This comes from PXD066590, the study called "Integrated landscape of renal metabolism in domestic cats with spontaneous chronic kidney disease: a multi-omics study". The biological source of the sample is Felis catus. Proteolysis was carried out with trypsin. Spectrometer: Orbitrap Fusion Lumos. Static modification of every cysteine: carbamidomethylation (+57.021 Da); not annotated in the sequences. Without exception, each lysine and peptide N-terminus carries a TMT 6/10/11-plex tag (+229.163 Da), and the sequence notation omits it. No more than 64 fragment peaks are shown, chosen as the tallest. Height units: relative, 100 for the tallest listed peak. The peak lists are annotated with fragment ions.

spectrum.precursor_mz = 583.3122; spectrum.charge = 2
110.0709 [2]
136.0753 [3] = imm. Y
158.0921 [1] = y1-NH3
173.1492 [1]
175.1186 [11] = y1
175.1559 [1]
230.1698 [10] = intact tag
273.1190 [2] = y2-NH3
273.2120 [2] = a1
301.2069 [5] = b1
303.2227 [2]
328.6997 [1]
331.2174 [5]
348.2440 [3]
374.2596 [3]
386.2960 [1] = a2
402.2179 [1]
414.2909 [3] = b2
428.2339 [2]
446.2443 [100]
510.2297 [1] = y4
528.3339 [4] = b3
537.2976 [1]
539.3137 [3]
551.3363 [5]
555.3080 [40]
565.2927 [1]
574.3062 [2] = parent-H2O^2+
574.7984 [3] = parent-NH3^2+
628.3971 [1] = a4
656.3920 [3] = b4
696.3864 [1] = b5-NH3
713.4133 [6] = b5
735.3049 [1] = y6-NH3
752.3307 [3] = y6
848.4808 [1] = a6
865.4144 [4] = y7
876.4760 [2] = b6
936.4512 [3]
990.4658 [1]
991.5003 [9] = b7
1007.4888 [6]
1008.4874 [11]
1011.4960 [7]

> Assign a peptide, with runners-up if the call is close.
AINQGYDR, very high

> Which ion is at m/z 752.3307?
The identity of the m/z 752.3307 peak is y6: the last 6 residues (NQGYDR), charge 1+.

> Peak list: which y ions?
y1, y4, y6 and y7.

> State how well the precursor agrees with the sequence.
theoretical_mz=583.3118; error=+0.7 ppm.